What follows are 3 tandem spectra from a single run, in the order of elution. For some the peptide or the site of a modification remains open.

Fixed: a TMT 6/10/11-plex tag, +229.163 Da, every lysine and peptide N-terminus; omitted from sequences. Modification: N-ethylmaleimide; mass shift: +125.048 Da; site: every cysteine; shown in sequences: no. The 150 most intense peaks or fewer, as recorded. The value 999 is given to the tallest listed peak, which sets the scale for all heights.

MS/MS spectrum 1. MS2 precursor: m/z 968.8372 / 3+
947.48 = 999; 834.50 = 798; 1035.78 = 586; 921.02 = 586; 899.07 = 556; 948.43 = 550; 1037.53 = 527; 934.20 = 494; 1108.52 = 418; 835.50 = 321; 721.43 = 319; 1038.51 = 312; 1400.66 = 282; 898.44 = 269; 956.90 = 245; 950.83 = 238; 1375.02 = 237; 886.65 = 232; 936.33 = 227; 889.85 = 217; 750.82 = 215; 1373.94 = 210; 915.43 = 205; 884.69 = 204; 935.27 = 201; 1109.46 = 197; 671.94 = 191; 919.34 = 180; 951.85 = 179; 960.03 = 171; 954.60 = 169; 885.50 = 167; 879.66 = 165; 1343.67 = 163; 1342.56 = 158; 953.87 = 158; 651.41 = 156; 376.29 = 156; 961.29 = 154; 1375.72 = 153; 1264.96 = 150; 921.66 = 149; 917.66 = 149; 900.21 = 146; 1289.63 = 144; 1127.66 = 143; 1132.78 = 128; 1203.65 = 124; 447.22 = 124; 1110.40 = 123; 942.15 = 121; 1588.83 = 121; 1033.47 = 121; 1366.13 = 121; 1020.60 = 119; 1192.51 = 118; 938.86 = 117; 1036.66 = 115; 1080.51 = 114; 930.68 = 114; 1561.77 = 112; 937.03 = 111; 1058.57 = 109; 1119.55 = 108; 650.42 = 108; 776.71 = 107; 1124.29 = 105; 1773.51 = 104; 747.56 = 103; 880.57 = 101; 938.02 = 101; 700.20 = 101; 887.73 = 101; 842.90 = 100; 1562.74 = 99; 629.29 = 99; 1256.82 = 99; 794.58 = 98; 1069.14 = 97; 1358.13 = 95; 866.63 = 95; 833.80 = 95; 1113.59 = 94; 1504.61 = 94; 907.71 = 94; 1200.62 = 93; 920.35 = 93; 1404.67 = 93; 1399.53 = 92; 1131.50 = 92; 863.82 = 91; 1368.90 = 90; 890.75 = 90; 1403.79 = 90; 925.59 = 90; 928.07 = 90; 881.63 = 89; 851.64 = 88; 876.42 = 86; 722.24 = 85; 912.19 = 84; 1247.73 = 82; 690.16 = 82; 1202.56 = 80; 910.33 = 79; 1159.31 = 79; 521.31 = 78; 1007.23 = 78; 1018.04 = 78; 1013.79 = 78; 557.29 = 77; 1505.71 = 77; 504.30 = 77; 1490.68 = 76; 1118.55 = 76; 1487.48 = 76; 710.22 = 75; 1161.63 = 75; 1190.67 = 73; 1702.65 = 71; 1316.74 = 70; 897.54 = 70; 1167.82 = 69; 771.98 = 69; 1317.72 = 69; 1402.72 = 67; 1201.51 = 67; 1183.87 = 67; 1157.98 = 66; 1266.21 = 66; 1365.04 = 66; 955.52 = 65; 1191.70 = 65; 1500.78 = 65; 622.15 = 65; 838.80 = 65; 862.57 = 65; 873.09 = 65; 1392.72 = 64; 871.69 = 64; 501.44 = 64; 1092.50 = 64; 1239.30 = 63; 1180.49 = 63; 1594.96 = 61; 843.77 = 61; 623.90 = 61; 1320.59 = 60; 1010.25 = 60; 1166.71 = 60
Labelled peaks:
376.29,y(1)
447.22,y(2)
651.41,y(4)
879.66,y(5)
1037.53,y(7)
1108.52,y(8)
1342.56,y(10)
1399.53,y(11)
1500.78,y(12)
750.82,y(12)^2
794.58,y(13)^2
851.64,y(14)^2
1035.78,y(18)^2
521.31,b(2)
650.42,b(3)
721.43,b(4)
834.50,b(5)
1131.50,b(8)
1202.56,b(9)
1316.74,b(10)
1403.79,b(11)
1561.77,b(13)
898.44,b(15)^2
934.20,b(16)^2
1200.62,b(20)^2
1264.96,b(22)^2
1113.59,b(8)-H2O
722.24,b(4)+i
835.50,b(5)+i
880.57,y(5)+i
1038.51,y(7)+i
1109.46,y(8)+i
1317.72,b(10)+i
1343.67,y(10)+i
1404.67,b(11)+i
1562.74,b(13)+i
Top hit: YQEALPTVANSTGPHAASCFGAK isolated at M+1 [very strong]
Backbone bonds with an ion: 17 of 22
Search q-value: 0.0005
Stretches of unproven order: Y1-Q2, P6-V8, P14-H15, A17-S18

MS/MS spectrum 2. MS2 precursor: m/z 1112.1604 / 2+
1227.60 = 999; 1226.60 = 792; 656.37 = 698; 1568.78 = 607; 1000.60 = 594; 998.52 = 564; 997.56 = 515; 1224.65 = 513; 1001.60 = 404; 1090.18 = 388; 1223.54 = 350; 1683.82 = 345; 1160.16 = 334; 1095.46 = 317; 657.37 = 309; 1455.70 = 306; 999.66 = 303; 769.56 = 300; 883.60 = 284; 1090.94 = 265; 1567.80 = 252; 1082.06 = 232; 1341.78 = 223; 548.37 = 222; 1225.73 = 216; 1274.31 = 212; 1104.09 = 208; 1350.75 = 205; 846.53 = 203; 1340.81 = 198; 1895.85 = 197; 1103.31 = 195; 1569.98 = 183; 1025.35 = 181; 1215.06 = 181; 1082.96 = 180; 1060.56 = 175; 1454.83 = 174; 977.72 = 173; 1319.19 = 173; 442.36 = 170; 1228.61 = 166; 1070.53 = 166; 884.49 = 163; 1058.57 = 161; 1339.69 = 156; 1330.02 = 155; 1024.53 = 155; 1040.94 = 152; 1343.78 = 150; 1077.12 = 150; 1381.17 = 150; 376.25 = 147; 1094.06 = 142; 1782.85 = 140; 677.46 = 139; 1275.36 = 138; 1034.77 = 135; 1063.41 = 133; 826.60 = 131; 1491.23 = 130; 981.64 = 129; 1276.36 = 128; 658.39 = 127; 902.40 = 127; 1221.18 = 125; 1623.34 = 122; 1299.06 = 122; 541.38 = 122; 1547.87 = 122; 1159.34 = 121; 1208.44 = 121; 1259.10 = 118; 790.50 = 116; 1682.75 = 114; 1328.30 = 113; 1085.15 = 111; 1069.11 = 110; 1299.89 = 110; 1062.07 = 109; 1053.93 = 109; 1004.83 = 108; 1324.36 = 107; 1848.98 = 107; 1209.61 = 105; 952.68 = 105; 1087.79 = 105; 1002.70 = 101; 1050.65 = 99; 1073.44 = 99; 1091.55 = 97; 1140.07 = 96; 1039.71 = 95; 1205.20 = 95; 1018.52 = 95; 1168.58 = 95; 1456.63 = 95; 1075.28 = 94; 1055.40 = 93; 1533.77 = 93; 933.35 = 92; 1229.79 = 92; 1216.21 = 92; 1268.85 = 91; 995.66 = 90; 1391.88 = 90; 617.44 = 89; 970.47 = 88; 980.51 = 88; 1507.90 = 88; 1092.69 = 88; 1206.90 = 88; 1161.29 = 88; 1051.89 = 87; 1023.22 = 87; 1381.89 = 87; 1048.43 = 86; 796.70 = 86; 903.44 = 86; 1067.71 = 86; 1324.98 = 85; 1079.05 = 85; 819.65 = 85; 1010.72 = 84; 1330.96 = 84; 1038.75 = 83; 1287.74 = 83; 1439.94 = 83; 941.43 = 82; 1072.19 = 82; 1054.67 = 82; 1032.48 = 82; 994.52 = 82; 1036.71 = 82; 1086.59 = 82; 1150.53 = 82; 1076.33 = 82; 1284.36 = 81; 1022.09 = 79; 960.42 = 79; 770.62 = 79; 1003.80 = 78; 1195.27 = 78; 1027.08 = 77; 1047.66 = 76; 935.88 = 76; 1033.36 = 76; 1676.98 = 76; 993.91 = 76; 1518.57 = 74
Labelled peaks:
376.25,y(1)
548.37,y(3)
677.46,y(4)
790.50,y(5)
1000.60,y(7)
1226.60,y(9)
1340.81,y(10)
1454.83,y(11)
1567.80,y(12)
1682.75,y(13)
442.36,b(2)
541.38,b(3)
656.37,b(4)
769.56,b(5)
883.60,b(6)
997.56,b(7)
1223.54,b(9)
980.51,b(7)-NH3
1103.31,p-H2O^2
657.37,b(4)+i
770.62,b(5)+i
884.49,b(6)+i
1001.60,y(7)+i
Top hit: VLVDINNPEPLIQ(deam)TAK [moderate]; alternatively VLVDINN(deam)PEPLIQTAK [very weak]; alternatively VLVDIN(deam)NPEPLIQTAK [very weak]
Taxon: Mus musculus

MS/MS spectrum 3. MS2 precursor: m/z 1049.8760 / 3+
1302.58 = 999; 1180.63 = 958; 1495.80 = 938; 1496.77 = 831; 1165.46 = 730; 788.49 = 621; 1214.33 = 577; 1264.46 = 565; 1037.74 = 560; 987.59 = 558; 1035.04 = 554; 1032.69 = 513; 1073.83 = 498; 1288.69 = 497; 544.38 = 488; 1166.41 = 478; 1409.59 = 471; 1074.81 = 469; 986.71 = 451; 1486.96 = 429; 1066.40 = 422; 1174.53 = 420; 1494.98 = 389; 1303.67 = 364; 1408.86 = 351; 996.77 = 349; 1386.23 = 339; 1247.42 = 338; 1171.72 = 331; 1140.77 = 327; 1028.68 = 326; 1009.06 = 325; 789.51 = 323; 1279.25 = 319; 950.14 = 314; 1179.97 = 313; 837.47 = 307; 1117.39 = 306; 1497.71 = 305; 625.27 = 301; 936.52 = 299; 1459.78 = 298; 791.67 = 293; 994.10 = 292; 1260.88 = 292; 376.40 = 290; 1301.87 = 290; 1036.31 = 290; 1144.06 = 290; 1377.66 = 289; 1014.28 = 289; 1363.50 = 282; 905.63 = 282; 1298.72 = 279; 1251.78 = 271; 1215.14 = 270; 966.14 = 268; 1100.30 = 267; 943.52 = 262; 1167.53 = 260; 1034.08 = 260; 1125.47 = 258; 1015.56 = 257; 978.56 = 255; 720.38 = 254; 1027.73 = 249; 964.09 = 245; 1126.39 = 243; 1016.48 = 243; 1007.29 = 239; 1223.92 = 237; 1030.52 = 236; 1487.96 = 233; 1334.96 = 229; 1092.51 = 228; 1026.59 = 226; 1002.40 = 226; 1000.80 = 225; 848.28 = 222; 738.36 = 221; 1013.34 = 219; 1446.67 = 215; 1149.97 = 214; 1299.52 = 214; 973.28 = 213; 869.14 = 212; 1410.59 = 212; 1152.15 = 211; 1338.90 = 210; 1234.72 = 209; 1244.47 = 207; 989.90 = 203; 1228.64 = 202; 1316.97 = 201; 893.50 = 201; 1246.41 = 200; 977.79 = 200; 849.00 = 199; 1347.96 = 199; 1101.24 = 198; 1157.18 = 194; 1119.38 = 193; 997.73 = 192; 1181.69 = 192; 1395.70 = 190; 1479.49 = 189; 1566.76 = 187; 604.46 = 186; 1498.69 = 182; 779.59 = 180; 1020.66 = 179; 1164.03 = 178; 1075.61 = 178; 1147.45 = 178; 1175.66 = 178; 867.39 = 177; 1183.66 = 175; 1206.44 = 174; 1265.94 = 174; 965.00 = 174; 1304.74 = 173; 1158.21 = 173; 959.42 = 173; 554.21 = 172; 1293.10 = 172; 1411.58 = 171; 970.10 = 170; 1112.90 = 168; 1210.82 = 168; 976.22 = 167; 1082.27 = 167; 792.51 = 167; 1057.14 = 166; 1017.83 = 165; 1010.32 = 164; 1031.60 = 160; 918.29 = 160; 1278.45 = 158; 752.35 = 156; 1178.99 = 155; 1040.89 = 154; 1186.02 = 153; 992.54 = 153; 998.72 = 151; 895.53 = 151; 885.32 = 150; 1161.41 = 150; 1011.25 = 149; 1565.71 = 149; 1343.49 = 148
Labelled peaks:
376.40,y(1)
544.38,y(3)
788.49,y(5)
1174.53,y(8)
1565.71,y(12)
1026.59,y(14)^2
1140.77,y(15)^2
1214.33,y(16)^2
1408.86,y(19)^2
720.38,b(4)
867.39,b(5)
791.67,b(8)^2
905.63,b(11)^2
1037.74,b(13)^2
1066.40,b(14)^2
1179.97,b(15)^2
1228.64,b(16)^2
1302.58,b(17)^2
1386.23,b(19)^2
789.51,y(5)+i
1175.66,y(8)+i
Top hit: TFLEFCKENGGYTGCPFPAK isolated at M+1 [strong]; alternatively TFLEFCKEN(deam)GGYTGCPFPAK [very weak]
Backbone bonds with an ion: 13 of 19
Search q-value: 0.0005
Taxon: Mus musculus
Stretches of unproven order: F2-E4, K7-E8, N9-G11, P18-A19

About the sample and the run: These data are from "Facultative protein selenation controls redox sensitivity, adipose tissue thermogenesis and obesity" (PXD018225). The origin of the sample is Mus musculus. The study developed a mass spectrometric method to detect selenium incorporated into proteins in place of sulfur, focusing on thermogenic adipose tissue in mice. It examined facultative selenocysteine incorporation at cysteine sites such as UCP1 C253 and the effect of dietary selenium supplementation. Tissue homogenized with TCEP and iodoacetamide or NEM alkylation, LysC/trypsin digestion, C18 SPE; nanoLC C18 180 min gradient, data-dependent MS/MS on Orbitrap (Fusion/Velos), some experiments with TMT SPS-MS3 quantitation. Enzyme: trypsin. The instrument was LTQ Orbitrap Velos, and the fragmentation method was CID. Low-resolution MS/MS; allow 0.5 m/z on fragment masses.